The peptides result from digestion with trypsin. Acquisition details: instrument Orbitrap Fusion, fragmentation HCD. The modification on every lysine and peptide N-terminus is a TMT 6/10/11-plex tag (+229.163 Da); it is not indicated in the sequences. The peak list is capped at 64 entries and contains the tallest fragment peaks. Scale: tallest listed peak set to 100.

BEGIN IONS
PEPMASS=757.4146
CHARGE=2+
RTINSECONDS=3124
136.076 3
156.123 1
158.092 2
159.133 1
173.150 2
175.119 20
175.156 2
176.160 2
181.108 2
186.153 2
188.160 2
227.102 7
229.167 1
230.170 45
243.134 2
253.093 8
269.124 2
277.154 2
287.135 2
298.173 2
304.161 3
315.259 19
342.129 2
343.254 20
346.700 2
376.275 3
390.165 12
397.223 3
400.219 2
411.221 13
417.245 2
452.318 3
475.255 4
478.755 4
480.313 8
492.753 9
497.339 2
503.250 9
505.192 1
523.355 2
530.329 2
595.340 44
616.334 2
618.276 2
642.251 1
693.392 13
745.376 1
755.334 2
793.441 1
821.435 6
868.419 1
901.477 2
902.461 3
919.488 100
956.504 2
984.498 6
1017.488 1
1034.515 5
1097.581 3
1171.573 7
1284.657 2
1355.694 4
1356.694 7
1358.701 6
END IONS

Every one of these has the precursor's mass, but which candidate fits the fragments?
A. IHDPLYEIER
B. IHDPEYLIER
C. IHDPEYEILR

IHDPEYLIER (B).

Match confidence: confident, 99%
Matched peaks:
919.488 → y7
230.170 → whole tag
595.340 → b3
343.254 → b1
175.119 → y1
315.259 → a1
693.392 → y5
411.221 → b5^2
390.165 → int PEY
503.250 → int PEYL
492.753 → b6^2
480.313 → b2
253.093 → int HD
1171.573 → y9
227.102 → int PE
821.435 → b5
984.498 → b6
1034.515 → y8
136.076 → Y immonium
902.461 → y7-NH3
1097.581 → b7
452.318 → a2
304.161 → y2
287.135 → y2-NH3
417.245 → y3
277.154 → int YL
530.329 → y4
616.334 → int PEYLI
956.504 → a6
158.092 → y1-NH3
400.219 → y3-NH3
901.477 → y7-H2O
243.134 → int IE
342.129 → int DPE
793.441 → a5
745.376 → int PEYLIE
1017.488 → y8-NH3
505.192 → int DPEY